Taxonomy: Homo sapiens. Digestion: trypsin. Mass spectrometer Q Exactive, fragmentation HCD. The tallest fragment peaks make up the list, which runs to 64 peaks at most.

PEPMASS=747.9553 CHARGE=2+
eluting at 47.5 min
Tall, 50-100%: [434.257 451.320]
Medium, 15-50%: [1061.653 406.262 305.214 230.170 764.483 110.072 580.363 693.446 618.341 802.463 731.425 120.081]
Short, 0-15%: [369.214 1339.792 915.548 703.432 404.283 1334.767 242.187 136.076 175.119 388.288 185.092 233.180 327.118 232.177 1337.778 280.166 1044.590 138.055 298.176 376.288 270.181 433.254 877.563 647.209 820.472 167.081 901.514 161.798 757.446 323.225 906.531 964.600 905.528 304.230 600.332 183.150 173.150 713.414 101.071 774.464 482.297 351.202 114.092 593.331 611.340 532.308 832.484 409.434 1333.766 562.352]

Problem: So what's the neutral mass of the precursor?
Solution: 1493.896 Da; that is (m/z − 1.00728) times 2.

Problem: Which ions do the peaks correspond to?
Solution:
451.32: y1
580.36: y2
693.45: y3
764.48: y4
877.56: y5
964.60: y6
1061.65: y7
434.26: b1
618.34: b3
731.43: b4
802.46: b5
915.55: b6
1044.59: b7
562.35: y2-H2O
600.33: b3-H2O
713.41: b4-H2O
406.26: a1
703.43: a4
774.46: a5
167.08: internal-PS-H2O
185.09: internal-PS
280.17: internal-PSI-H2O
298.18: internal-PSI
369.21: internal-PSIA
482.30: internal-PSIAL
611.34: internal-PSIALE
305.21: tag ion

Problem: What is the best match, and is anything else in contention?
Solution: [TMTpro]-EPSIALEK[TMTpro]
Posterior probability: 99%
Competing matches: none

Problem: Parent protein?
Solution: TBC1 domain family member 13 (TBC1D13, Q9NVG8), residues 18 to 25.

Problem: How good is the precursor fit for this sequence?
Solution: The theoretical value, m/z 747.9548, yields a relative error of +0.7 ppm.

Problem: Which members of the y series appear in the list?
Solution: y1, y2, y3, y4, y5, y6 and y7.